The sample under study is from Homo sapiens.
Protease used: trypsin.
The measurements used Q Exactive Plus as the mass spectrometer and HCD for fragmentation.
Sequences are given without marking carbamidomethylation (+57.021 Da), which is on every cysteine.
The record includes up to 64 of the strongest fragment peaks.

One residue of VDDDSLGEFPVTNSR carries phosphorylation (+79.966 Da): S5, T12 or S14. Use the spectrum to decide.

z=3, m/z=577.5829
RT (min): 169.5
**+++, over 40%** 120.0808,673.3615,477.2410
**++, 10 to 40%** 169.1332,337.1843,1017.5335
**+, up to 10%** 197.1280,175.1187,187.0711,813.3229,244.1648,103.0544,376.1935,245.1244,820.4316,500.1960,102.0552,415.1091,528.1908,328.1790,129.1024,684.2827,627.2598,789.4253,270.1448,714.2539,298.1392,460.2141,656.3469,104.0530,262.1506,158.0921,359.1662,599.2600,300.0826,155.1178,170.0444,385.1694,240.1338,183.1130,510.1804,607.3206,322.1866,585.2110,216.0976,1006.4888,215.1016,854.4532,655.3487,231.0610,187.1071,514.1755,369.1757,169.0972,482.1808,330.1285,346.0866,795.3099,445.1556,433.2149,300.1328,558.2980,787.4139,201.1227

Localization to S5 is in line with y6++ at 337.1843, y4+ at 477.2410 and y6+ at 673.3615; localization to T12 is not. What is seen for y6++ at 337.1843, y4+ at 477.2410 and y6+ at 673.3615 fits S5 and does not fit S14. S5 is the modified position, so the peptide reads VDDDS[Phospho]LGEFPVTNSR.

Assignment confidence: 0.99
Fragment ions: immonium E at 102.0552; immonium F at 120.0808; y1-NH3+ at 158.0921; int PV-CO at 169.1332; y1+ at 175.1187; int VT-H2O at 183.1130; int GE at 187.0711; a2+ at 187.1071; int PV at 197.1280; int VT at 201.1227; b2+ at 215.1016; int TN at 216.0976; int DD at 231.0610; y2-NH3+ at 245.1244; y2+ at 262.1506; y6-H2O++ at 328.1790; b3+ at 330.1285; y6++ at 337.1843; int DDD at 346.0866; y3-NH3+ at 359.1662; y3+ at 376.1935; b4+ at 445.1556; y4-NH3+ at 460.2141; y4+ at 477.2410; b5-H3PO4+ at 514.1755; y5-H2O+ at 558.2980; b6-H3PO4+ at 627.2598; y6-H2O+ at 655.3487; y6+ at 673.3615; b7-H3PO4+ at 684.2827; b8-H3PO4+ at 813.3229; y7+ at 820.4316; y9+ at 1006.4888